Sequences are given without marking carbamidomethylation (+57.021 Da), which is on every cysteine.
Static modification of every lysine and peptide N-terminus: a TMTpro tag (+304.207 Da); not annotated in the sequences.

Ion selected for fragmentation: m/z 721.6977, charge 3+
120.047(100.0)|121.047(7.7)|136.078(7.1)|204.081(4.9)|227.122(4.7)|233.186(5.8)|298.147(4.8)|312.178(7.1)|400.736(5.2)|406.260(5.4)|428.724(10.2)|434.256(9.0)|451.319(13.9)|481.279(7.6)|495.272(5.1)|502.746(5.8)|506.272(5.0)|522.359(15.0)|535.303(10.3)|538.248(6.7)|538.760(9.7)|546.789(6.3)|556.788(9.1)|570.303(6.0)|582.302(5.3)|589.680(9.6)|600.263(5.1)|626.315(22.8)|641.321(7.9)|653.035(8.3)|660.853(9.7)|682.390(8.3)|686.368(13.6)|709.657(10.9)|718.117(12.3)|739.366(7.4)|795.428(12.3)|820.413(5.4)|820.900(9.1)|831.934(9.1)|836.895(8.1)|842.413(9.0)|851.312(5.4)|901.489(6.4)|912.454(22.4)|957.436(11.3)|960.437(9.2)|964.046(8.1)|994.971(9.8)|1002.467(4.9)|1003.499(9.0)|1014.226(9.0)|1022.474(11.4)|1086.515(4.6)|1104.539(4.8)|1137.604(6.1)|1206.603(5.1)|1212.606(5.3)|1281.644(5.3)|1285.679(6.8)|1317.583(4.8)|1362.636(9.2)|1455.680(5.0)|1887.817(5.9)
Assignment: RQPDSTFDPEYPGPPR - favoured, 65%
Precursor neutral mass: 2162.071 Da
Matched peaks:
136.078,immonium Y
495.272,b6^2
506.272,y5-17
626.315,b8^2
686.368,y6
739.366,b10^2
820.900,b11^2
912.454,y8
994.971,b15^2
1362.636,y12

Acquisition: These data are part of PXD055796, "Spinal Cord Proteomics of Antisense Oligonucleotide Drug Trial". Sample: Homo sapiens. Sample details: run type: fraction series; material: spinal cord tissue; extract: high-pH reversed-phase peptide fraction; fraction: 49. Digestion enzyme: trypsin. The spectra come from Orbitrap Astral, and fragmentation was by HCD.